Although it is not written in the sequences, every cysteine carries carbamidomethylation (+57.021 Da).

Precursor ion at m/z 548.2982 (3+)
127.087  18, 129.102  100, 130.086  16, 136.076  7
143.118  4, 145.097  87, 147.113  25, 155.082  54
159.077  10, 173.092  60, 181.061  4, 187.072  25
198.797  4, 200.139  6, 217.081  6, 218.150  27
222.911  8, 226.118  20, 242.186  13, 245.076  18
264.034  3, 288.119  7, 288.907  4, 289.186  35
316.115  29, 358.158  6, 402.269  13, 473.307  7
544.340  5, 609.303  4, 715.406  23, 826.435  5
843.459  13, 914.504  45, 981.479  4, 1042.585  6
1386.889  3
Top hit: ATADELKAQGNAAIAAK
Confidence in the match: confident
Formula: C69H119N21O25
Calculated mass: 1641.8686 Da
Share of listed intensity explained: 91%
Bonds covered: 11 of 16
Protein's organism: Verticillium dahliae
Neutral mass: 1641.873 Da
Stretches of unproven order: A1-T2, A3-L6, G10-N11
Fragment assignments: 147.11 y1+ | 218.15 y2+ | 289.19 y3+ | 145.10 y3++ | 402.27 y4+ | 473.31 y5+ | 544.34 y6+ | 715.41 y8+ | 843.46 y9+ | 914.50 y10+ | 1042.59 y11+ | 173.09 b2+ | 129.10 y1-H2O+ | 130.09 y1-NH3+ | 200.14 y2-H2O+ | 826.44 y9-NH3+ | 155.08 b2-H2O+ | 226.12 b3-H2O+ | 159.08 internal-AD-CO | 187.07 internal-AD | 217.08 internal-DE-CO | 242.19 internal-LK | 245.08 internal-DE | 288.12 internal-TAD | 316.12 internal-ADE | 358.16 internal-DEL

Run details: Source species: Verticillium dahliae JR2. Recorded for this sample: strain: JR2; material: mycelium; medium: potato dextrose medium; time: 5 days growth; extract: GFP-Trap pull-down eluate. Proteins were cut into peptides with trypsin. Mass spectrometer: Q Exactive HF. Fragments with a clear isotope pattern were recalculated as singly charged ions.